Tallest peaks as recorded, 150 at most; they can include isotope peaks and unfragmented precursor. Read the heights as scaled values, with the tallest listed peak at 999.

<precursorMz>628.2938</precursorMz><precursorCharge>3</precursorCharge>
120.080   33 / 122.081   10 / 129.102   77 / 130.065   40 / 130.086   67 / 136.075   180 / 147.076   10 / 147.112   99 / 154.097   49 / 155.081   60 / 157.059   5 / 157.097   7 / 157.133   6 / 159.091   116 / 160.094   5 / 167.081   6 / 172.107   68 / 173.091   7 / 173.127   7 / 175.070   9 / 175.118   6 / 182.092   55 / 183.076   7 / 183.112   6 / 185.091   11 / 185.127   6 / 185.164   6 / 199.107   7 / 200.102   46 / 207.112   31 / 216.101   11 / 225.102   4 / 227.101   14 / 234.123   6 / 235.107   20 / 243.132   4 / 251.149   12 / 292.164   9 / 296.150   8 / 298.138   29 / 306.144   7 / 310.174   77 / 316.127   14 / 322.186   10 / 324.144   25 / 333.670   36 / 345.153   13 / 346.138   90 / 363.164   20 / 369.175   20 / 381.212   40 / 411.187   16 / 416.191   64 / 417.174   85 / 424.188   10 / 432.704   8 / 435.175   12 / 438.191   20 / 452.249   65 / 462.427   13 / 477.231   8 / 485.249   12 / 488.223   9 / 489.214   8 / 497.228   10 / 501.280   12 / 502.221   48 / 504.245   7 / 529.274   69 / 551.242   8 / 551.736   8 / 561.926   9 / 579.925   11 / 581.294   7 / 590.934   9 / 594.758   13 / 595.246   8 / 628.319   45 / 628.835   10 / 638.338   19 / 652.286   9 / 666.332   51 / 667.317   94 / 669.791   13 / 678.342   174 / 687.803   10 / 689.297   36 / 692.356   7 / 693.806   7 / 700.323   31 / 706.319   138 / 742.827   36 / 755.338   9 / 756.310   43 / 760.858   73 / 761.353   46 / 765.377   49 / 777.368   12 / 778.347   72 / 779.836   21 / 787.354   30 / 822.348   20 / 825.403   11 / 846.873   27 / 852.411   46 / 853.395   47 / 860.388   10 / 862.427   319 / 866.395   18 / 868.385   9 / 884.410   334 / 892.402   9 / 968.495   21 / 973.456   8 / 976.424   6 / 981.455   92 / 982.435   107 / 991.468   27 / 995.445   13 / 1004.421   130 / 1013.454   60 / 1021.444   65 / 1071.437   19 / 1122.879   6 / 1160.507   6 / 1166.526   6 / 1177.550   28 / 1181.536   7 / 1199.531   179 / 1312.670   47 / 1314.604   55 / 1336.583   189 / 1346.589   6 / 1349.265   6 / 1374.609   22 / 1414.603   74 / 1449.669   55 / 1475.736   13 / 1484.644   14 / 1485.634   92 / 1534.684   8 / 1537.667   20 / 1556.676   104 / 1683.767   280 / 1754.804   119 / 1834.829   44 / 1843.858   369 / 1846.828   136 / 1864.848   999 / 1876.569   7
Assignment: QAYAIHWEPSPEAAYK and a sodium ion in place of a proton (+21.982 Da), position not fixed by the fragments
Estimated confidence: 0.90
Observed mass: 1881.860 Da
Interpreted peaks: 862.43 is y8 | 1683.77 is y14 | 1336.58 is y11 | 136.08 is imm(Y) | 1199.53 is y10 | 678.34 is y6 | 1004.42 is b8-NH3 | 1754.80 is y15 | 159.09 is imm(W) | 1556.68 is b14-NH3 | 147.11 is y1 | 667.32 is b6-NH3 | 1485.63 is b13-NH3 | 346.14 is b3-NH3 | 417.17 is b4-NH3 | 310.17 is y2 | 129.10 is y1-H2O | 1414.60 is b12-NH3 | 760.86 is y13 2+ | 778.35 is b14-H2O 2+ | 529.27 is b5-H2O | 172.11 is a2 | 130.09 is y1-NH3 | 452.25 is y4 | 1021.44 is b8 | 416.19 is b4-H2O | 1013.45 is y9 | 182.09 is b2-H2O | 1449.67 is y12 | 666.33 is b6-H2O | 765.38 is y7 | 502.22 is b8-H2O 2+ | 853.40 is b7-NH3 | 200.10 is b2 | 852.41 is b7-H2O | 761.35 is y13 2+ M+1 | 381.21 is y3 | 333.67 is b6-H2O 2+ | 742.83 is b13-H2O 2+ | 207.11 is internal-AY-CO | 787.35 is b14 2+ | 298.14 is internal-PEA | 324.14 is internal-HW | 369.18 is internal-PEAA | 235.11 is internal-AY | 363.16 is b3 | 411.19 is internal-PSPE | 227.10 is internal-PE | 1484.64 is b13-H2O | 995.45 is y9-H2O | 594.76 is b10-NH3 2+ | 345.15 is b3-H2O | 485.25 is internal-YAIH | 251.15 is internal-IH | 185.09 is internal-PS | 147.08 is y2-NH3 2+ | 322.19 is internal-AIH | 561.93 is y14 3+ | 292.16 is y2-H2O | 551.24 is b9-NH3 2+ | 296.15 is internal-HW-CO | 306.14 is internal-AYA | 183.08 is b2-NH3 | 581.29 is y5 | 199.11 is internal-PE-CO | 157.10 is internal-PS-CO | 167.08 is internal-PS-H2O | 185.13 is internal-AI | 157.13 is internal-AI-CO | 160.09 is imm(W) M+1

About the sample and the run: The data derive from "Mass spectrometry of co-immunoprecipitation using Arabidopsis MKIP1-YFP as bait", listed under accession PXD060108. Source organism: Arabidopsis thaliana. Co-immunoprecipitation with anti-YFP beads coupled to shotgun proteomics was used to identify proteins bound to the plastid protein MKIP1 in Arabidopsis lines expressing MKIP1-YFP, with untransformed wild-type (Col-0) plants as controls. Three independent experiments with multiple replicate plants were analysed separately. Digestion protease: trypsin. The spectra were recorded on Q Exactive. Fragments with a clear isotope pattern were recalculated as singly charged ions.